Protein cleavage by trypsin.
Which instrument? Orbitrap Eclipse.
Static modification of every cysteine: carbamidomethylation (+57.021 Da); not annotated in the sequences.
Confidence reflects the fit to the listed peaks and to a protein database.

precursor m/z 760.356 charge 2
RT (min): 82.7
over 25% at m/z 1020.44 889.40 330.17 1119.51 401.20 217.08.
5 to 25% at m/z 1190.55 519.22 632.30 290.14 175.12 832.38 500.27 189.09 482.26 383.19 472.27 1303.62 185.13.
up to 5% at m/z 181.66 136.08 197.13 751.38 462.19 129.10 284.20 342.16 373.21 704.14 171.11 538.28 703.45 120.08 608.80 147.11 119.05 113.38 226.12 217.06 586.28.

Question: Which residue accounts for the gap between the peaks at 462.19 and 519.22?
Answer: Taking the difference yields 57.03, in agreement with glycine (G), residue mass 57.02.

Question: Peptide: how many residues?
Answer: Number of residues: 15.

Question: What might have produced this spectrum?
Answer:
1. SELAVMGAELGGDDR: 99%

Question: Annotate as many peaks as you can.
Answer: 171.11 int. AV; 175.12 y1; 185.13 int. LA; 189.09 a2; 217.08 b2; 284.20 int. LAV; 290.14 y2; 330.17 b3; 373.21 a4; 383.19 b4-18; 401.20 b4; 462.19 y4; 472.27 a5; 482.26 b5-18; 500.27 b5; 519.22 y5; 632.30 y6; 832.38 y8; 889.40 y9; 1020.44 y10; 1119.51 y11; 1190.55 y12; 1303.62 y13